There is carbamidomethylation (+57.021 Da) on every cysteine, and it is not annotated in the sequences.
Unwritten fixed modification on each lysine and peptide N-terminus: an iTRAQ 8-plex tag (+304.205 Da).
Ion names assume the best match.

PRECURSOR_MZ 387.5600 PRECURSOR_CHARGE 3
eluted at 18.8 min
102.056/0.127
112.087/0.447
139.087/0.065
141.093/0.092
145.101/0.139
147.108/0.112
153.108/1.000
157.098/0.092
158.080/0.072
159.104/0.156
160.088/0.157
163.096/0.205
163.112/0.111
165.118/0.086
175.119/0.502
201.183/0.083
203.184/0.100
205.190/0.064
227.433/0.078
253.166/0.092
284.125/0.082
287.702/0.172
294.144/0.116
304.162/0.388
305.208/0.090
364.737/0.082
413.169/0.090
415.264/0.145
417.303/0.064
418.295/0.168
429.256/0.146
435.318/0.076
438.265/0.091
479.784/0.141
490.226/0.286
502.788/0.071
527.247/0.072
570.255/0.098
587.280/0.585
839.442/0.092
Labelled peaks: y1 +R = 175.119 | y2 +E = 304.162 | y4 +GE = 490.226 | y5 +P = 587.280 | y5 2+ = 294.144 | b1 +L = 418.295 | b2 2+ +R = 287.702 | b4 2+ +PG = 364.737 | b5 2+ +E = 429.256 | y5-NH3 = 570.255 | internal PGE = 284.125 | internal PGEE = 413.169 | immonium E = 102.056 | immonium R-NH3 = 112.087
Peptide call: LRPGEER, secure
Chemical formula: C42[13C]7H85N16[15N]O15
Precursor error: -3.0 ppm
Intensity explained: 48%
Bond coverage: 6 of 6

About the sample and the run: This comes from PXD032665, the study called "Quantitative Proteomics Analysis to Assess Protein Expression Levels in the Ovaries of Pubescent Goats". The sample was taken from Capra hircus. Recorded for this sample: strain: Anhui white goat; material: ovary; itraq mix: prepubertal and pubertal ovaries. The proteins were cleaved with trypsin. Instrument | Q Exactive HF.